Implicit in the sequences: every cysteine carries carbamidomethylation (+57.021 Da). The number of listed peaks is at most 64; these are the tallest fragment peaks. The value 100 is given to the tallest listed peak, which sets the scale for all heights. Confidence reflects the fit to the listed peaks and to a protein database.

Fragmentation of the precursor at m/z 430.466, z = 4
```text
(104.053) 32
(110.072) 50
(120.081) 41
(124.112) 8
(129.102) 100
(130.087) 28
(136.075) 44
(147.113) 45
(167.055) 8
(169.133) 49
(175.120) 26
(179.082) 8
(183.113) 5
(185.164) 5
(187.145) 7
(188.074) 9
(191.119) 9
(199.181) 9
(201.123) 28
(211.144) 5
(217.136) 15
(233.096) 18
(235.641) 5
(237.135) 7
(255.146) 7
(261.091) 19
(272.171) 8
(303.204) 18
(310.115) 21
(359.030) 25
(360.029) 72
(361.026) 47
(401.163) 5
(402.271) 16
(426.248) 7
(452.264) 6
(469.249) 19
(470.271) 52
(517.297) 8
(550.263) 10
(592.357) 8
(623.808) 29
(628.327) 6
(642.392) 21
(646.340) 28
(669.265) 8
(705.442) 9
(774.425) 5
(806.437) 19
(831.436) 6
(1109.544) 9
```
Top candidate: LMEVHGDYKEDVGVK (confidence 99%)
Modifications: none; Formula: C75H119N19O25S; Theoretical neutral mass: 1717.8345 Da; Bond coverage: 9 of 14; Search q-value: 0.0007; Protein: Small ribosomal subunit protein eS1 (SHCRBa_020_D23_F_270, A0A059PZ21); Position in protein: 228-242; Order not shown by the fragments: L1-V4, G6-D7, G13-V14
Assignments: {"129.102": "y1-H2O", "110.072": "Imm-H", "147.113": "y1", "136.075": "Imm-Y", "104.053": "Imm-M", "623.808": "y11^2+", "646.340": "y6", "130.087": "y1-NH3", "310.115": "internal-HGD", "469.249": "y8^2+", "303.204": "y3", "402.271": "y4", "217.136": "a2", "1109.544": "y10", "517.297": "y5", "628.327": "y6-H2O", "774.425": "y7", "401.163": "internal-EDVG"}

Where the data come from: Cleavage enzyme: trypsin. Run on Q Exactive.